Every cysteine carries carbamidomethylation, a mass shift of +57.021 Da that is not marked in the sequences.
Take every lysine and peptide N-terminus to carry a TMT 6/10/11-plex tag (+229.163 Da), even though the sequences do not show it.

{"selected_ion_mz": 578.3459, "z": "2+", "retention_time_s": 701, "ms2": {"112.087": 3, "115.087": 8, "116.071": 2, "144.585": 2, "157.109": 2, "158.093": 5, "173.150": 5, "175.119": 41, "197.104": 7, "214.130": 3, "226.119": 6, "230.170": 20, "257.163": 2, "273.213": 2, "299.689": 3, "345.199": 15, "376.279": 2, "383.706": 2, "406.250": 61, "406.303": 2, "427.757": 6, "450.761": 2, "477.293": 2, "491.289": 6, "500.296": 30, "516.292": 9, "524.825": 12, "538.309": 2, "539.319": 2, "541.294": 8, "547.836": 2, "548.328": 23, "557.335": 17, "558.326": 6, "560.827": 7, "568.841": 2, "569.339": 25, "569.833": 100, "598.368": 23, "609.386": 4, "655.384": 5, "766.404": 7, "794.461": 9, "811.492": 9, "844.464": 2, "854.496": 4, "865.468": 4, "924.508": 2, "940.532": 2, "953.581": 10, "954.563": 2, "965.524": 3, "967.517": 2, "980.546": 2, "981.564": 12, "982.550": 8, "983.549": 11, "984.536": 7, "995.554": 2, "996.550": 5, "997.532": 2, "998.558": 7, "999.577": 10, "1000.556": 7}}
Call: DGRPQVVR
Match confidence: likely
Fragment assignments: 175.119: y(1), 598.368: y(5), 299.689: y(5)^2, 811.492: y(7), 406.250: y(7)^2, 345.199: b(1), 558.326: b(3), 981.564: b(7), 491.289: b(7)^2, 157.109: y(1)-H2O, 158.093: y(1)-NH3, 257.163: y(2)-NH3, 794.461: y(7)-NH3, 541.294: b(3)-NH3, 766.404: b(5)-NH3, 383.706: b(5)-NH3^2, 865.468: b(6)-NH3, 953.581: a(7), 569.339: parent-H2O^2, 569.833: parent-NH3^2, 214.130: int GR, 226.119: int PQ, 112.087: imm(R-NH3), 230.170: whole tag

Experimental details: Sample: Homo sapiens. The sample: run type: fraction series; material: synovial tissue; mixed groups: rheumatoid arthritis pools and osteoarthritis pools; extract: high pH reversed-phase peptide fraction. The sample was digested using trypsin. For these measurements the instrument was Q Exactive and fragmentation was done by HCD.